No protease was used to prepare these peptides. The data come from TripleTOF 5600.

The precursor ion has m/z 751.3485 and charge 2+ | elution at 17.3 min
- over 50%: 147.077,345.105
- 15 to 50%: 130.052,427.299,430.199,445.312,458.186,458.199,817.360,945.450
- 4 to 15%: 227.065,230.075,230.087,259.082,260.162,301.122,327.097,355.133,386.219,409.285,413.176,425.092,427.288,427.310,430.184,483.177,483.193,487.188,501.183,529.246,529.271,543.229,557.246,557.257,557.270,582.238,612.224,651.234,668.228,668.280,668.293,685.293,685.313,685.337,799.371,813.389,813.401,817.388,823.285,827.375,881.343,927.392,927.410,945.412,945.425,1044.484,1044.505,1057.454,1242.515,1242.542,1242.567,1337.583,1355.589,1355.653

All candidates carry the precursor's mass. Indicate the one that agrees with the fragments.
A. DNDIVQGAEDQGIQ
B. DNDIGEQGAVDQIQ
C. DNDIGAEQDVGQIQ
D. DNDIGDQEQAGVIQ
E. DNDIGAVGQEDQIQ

DNDIVQGAEDQGIQ, option A. Matched b and y ion counts: 14 for A, 8 for B, 9 for C, 8 for D and 10 for E.

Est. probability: 99%
Marked peaks: 147.077 -> y1 +Q, 260.162 -> y2 +I, 817.360 -> y8, 945.425 -> y9 +Q, 1044.505 -> y10 +V, 230.075 -> b2 +DN, 345.105 -> b3 +D, 458.186 -> b4 +I, 557.257 -> b5 +V, 685.313 -> b6 +Q, 813.389 -> b8 +GA, 1057.454 -> b10 +ED, 1242.515 -> b12 +QG, 1355.589 -> b13 +I, 130.052 -> y1-NH3, 543.229 -> y5-NH3, 799.371 -> y8-H2O, 927.410 -> y9-H2O, 327.097 -> b3-H2O, 668.293 -> b6-NH3, 1337.583 -> b13-H2O, 430.199 -> a4